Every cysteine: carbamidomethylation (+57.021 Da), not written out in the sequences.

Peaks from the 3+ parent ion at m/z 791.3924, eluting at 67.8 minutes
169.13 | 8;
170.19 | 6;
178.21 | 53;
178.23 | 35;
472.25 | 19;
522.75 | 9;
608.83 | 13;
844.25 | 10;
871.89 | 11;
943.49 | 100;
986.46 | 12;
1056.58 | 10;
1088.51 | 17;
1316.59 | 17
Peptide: unknown
Observed mass: 2371.155 Da

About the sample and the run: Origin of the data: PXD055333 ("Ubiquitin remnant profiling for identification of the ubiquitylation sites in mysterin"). Species: Homo sapiens. Sample conditions: strain: HEK293T; material: cells; extract: K-ε-GG ubiquitin remnant peptide enrichment. Protein digestion was performed with trypsin. The measurements used Orbitrap Fusion Lumos as the mass spectrometer and HCD for fragmentation.